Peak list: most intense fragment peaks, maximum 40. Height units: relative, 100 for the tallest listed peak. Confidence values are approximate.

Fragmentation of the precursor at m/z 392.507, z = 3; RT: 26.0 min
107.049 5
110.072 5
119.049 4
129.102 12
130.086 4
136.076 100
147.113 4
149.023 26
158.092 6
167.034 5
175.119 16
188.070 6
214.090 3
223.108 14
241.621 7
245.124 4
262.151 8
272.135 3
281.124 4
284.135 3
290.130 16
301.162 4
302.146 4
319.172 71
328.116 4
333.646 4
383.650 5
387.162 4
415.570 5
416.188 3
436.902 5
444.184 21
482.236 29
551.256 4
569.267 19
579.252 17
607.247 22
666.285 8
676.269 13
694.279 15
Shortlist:
- DRDGYSYGSR 99%
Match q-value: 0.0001 | Source protein: Serine/arginine-rich splicing factor 6 (Srsf6, Q3TWW8) | Taxon: Mus musculus | Measured neutral mass: 1174.499 Da | Order not fixed by the main ion series: D1-R2
Assignments:
136.076,Imm-Y
158.092,y1-NH3
175.119,y1
241.621,y4²⁺
245.124,y2-NH3
262.151,y2
272.135,b2
301.162,y3-H2O
302.146,y3-NH3
319.172,y3
387.162,b3
416.188,a4
444.184,b4
482.236,y4
551.256,y5-H2O
569.267,y5
579.252,a5
607.247,b5
666.285,a6
676.269,b6-H2O
694.279,b6

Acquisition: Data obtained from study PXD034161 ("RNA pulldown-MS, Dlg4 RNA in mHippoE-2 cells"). The sample was obtained from Mus musculus. Sample details: strain: mHippoE-2; material: hippocampal cell line lysate; extract: RNA pulldown, streptavidin-agarose, biotin elution. Digested with trypsin. The mass spectrometer was Q Exactive HF.